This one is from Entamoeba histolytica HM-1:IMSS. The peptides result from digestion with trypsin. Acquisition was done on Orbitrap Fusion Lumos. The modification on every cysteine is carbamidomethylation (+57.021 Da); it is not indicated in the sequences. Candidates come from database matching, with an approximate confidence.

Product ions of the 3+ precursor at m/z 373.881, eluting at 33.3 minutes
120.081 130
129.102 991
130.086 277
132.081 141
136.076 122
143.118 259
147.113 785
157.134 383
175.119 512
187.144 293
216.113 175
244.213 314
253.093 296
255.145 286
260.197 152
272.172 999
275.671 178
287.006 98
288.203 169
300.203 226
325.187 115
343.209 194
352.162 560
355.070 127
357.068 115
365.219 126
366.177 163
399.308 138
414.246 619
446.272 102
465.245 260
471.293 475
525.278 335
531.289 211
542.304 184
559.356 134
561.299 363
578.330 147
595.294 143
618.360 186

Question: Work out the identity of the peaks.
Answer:
- y1, 175.119
- y2, 272.172
- y3, 343.209
- y4, 414.246
- y5, 542.304
- b3, 352.162
- b4, 465.245
- b5, 578.330
- y2-NH3, 255.145
- y5-NH3, 525.278
- int(DHI), 366.177

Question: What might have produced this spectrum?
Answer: VDHIIQAAPR
Reliability: confident, 99%

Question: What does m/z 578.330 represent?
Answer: That's b5 at m/z 578.330, in other words the first 5 residues (VDHII), charge 1+.

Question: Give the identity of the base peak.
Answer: The ion y2 accounts for m/z 272.172: the last 2 residues (PR), charge 1+.

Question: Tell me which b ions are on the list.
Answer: b3, b4 and b5.

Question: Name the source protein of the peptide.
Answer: CCT-beta (EHI_103270, C4LVH2), residues 519 to 528.